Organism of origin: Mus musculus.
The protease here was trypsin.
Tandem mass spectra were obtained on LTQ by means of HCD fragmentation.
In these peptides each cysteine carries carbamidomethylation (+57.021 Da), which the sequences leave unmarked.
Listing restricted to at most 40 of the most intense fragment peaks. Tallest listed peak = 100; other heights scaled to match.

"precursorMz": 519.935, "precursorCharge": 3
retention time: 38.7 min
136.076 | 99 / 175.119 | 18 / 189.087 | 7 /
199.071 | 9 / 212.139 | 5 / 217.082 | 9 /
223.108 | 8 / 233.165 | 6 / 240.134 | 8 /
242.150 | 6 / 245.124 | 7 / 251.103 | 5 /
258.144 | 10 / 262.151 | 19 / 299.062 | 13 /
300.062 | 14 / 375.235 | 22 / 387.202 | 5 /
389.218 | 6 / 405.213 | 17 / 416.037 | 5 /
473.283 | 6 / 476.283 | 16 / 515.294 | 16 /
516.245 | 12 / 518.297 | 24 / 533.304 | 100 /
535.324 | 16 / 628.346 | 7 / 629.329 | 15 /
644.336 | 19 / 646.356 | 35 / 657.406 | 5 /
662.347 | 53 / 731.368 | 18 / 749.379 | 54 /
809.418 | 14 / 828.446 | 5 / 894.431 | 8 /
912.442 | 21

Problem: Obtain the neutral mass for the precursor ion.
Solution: Neutral mass: 1556.783 Da; formula: (m/z − 1.00728) × 3.

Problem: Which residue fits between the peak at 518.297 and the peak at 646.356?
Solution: It works out to 128.059, which fits glutamine (Q) (residue mass 128.059).

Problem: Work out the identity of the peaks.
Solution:
136.076	immonium Y
175.119	y1
189.087	int. SE-CO
199.071	int. SE-H2O
217.082	int. SE
223.108	int. YS-CO
240.134	b2-H2O
242.150	int. LQ
245.124	y2-NH3
251.103	int. YS
258.144	b2
262.151	y2
375.235	y3
387.202	b3-H2O
389.218	int. FLQ
405.213	b3
476.283	y4
515.294	y5-H2O
518.297	b4
533.304	y5
628.346	b5-H2O
629.329	b5-NH3
644.336	y6-H2O
646.356	b5
662.347	y6
731.368	y7-H2O
749.379	y7
809.418	b6
894.431	y8-H2O
912.442	y8

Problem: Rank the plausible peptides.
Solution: KEFLQYSEGTLSR
Estimated probability: 99%

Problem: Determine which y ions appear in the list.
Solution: y1, y2, y3, y4, y5, y6, y7 and y8.

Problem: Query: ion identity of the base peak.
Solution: The peak at m/z 533.304 comes from y5, that is, the last 5 residues (GTLSR), charge 1+.

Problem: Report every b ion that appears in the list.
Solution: b2, b3, b4, b5 and b6.